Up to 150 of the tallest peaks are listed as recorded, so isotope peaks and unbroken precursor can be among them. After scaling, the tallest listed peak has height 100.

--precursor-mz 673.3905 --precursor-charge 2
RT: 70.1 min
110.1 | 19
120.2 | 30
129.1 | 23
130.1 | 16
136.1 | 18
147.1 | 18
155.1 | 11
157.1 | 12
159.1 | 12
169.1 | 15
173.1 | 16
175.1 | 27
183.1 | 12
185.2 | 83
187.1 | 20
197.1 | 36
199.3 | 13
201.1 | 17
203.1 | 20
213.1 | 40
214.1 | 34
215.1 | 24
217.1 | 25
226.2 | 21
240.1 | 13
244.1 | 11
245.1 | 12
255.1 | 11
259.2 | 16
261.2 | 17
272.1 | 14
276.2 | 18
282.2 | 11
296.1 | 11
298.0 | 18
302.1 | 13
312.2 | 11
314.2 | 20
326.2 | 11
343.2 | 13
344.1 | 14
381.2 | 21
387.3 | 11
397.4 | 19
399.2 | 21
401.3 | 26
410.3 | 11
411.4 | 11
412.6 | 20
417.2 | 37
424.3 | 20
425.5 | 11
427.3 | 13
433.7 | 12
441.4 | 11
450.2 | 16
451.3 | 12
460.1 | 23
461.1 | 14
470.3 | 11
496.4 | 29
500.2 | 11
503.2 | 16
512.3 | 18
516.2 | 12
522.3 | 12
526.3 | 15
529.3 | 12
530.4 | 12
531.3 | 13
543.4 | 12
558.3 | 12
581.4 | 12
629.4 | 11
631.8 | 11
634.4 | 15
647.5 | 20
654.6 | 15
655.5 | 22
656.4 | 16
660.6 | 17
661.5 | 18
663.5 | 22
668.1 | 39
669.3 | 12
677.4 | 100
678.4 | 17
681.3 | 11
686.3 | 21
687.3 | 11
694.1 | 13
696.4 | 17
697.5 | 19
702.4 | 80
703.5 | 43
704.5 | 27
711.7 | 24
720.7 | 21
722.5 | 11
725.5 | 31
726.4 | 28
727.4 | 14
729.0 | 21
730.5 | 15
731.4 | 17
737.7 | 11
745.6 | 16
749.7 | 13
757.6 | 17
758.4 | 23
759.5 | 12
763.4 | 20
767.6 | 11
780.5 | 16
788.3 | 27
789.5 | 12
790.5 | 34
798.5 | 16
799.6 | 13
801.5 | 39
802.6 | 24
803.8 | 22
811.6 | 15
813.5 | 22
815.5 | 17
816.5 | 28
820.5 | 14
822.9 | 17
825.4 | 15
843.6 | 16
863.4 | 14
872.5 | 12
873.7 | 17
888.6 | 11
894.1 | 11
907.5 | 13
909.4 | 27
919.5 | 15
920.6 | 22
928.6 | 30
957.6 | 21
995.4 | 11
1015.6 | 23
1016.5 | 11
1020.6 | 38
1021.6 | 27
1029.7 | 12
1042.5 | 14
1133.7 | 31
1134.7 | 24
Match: LVITELPYGVNK, probability 99%
Mods: none; Elemental formula: C63H104N14O18; Calculated monoisotopic mass: 1344.7653 Da; Precursor mass error: +0.8 ppm; Intensity explained: 18%; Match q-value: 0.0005; Protein's organism: Toxoplasma gondii; Precursor neutral mass: 1344.766 Da; Order not shown by the fragments: L1-V2, P7-Y8, G9-V10
Fragment assignments:
136.1 imm(Y)
147.1 y1
185.2 a2
213.1 b2
261.2 y2
326.2 b3
417.2 y4
427.3 b4
677.4 y6
678.4 y6 iso1
790.5 y7
919.5 y8
1020.6 y9
1021.6 y9 iso1
1133.7 y10
1134.7 y10 iso1

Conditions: Species sampled: Toxoplasma gondii. Protein cleavage by trypsin. Data were collected on Orbitrap Eclipse. MS2 resolution: low (0.5 m/z tolerance).